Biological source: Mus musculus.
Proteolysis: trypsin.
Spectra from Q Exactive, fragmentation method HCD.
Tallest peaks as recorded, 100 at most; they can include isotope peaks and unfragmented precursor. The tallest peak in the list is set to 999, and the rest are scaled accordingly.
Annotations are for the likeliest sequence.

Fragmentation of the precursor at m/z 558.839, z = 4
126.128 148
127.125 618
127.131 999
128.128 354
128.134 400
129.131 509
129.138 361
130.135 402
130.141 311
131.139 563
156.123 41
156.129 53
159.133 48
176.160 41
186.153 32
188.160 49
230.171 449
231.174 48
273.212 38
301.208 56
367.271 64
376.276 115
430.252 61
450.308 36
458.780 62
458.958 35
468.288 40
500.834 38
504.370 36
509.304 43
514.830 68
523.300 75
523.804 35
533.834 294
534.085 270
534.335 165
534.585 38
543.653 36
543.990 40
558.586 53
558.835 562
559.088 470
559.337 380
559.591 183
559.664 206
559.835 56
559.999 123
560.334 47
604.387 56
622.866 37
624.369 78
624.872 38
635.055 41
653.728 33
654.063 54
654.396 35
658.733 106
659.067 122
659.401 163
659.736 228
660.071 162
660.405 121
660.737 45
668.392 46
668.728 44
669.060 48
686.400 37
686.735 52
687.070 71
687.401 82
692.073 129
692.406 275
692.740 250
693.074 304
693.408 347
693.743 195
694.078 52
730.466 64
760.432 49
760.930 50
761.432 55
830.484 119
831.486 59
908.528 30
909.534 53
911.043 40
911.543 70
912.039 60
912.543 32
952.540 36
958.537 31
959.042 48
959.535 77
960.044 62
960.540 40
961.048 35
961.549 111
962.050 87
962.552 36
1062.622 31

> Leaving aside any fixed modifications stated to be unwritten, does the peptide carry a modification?
Yes, the peptide has a TMT 6/10/11-plex tag on the N-terminus, a TMT 6/10/11-plex tag on K3, a TMT 6/10/11-plex tag on K6, succinylation on K9 and a TMT 6/10/11-plex tag on K10.

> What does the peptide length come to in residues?
10 amino acid residues.

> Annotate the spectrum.
y1 = 376.276; y2 = 604.387; y4 = 830.484; b1 = 301.208; b2 = 430.252; b4²⁺ = 458.780; b5²⁺ = 523.300; b6³⁺ = 468.288; b8³⁺ = 543.653; a1 = 273.212; p⁴⁺ = 558.835; intact tag = 230.171; tag reporter = 126.128; tag reporter = 127.125; tag reporter = 127.131; tag reporter = 128.128; tag reporter = 128.134; tag reporter = 129.131; tag reporter = 129.138; tag reporter = 130.135; tag reporter = 130.141; tag reporter = 131.139; intact tag 13C = 231.174; b5²⁺ 13C = 523.804; b8³⁺ 13C = 543.990; p⁴⁺ 13C = 559.088; p⁴⁺ 13C2 = 559.337; p⁴⁺ 13C3 = 559.591; y4 13C = 831.486

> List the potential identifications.
[TMT6plex]-AEK[TMT6plex]EEK[TMT6plex]PEK[Succinyl]K[TMT6plex]
Chance of being right: 90%

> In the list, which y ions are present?
y1, y2 and y4.